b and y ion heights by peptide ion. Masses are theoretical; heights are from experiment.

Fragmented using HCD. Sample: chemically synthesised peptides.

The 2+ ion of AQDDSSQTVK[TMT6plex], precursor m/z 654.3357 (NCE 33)
* 200.103/45 b2
* 315.130/10 b3
* 376.276/100 y1
* 430.157/14 b4
* 475.344/51 y2
* 517.189/7 b5
* 576.392/67 y3
* 704.450/37 y4
* 791.482/32 y5
* 878.514/24 y6
* 993.541/9 y7
* 1108.568/34 y8

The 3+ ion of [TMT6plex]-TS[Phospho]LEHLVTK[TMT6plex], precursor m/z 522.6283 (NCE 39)
* 331.218/4 b1
* 376.276/33 y1
* 413.771/8 y5(2+)
* 439.205/40 b5(2+)
* 477.323/99 y2
* 495.747/3 b6(2+)
* 498.216/3 b2
* 576.392/100 y3
* 611.300/2 b3
* 689.476/33 y4
* 740.343/23 b4
* 826.535/2 y5
* 877.402/4 b5

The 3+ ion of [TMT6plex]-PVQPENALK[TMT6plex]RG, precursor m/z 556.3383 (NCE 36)
* 232.140/3 y2
* 387.263/9 y5(2+)
* 426.291/43 b2
* 444.285/87 y6(2+)
* 554.350/100 b3
* 557.333/59 y8(2+)
* 621.362/28 y9(2+)
* 670.896/15 y10(2+)
* 702.482/4 y4
* 718.437/8 b9(2+)
* 773.519/4 y5
* 780.445/29 b5
* 887.562/5 y6
* 894.488/6 b6
* 965.525/6 b7
* 1016.605/3 y7
* 1113.658/32 y8
* 1241.716/5 y9
* 1340.785/3 y10